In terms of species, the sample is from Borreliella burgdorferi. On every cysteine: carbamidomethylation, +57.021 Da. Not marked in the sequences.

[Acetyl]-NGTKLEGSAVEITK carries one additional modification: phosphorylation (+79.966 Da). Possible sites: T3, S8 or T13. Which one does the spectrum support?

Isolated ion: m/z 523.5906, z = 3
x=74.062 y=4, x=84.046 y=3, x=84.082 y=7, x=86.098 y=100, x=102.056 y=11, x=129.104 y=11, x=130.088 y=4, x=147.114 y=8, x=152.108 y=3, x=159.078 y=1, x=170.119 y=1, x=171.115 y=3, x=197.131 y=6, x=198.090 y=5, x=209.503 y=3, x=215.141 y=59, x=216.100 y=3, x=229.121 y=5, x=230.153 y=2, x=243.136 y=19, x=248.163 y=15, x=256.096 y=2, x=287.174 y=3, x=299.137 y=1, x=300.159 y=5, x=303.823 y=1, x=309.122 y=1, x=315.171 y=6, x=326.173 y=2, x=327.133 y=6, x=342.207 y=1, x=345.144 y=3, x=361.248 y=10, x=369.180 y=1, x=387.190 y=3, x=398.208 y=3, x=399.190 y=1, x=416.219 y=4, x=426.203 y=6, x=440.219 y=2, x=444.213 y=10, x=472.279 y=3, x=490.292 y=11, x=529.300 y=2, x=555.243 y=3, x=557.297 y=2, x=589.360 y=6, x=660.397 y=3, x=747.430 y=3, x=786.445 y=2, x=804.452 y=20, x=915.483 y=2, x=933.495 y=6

When tested against y_7 at 747.430, y_8 at 804.452 and y_9 at 933.495, the placement at T3 holds and the placement at S8 does not. The modification must be on T3, not on T13, to fit y_2 at 248.163, y_4 at 490.292 and y_8 at 804.452. T3 is the modified position, so the peptide reads [Acetyl]-NGT[Phospho]KLEGSAVEITK.

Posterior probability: 0.98
Matched peaks:
  147.114 y_1
  74.062 y_1^2+
  248.163 y_2
  361.248 y_3
  490.292 y_4
  589.360 y_5
  660.397 y_6
  747.430 y_7
  804.452 y_8
  933.495 y_9
  129.104 y_1-H2O
  130.088 y_1-NH3
  230.153 y_2-H2O
  472.279 y_4-H2O
  786.445 y_8-H2O
  915.483 y_9-H2O
  159.078 int. SA
  171.115 int. AV
  197.131 int. IT-H2O
  198.090 int. GSA-H2O
  215.141 int. IT
  216.100 int. GSA
  229.121 int. VE
  243.136 int. LE
  300.159 int. LEG
  315.171 int. GSAV
  342.207 int. VEI
  345.144 int. EGSA
  387.190 int. LEGS
  84.046 imm E-H2O
  84.082 imm K-NH3
  86.098 imm L/I
  102.056 imm E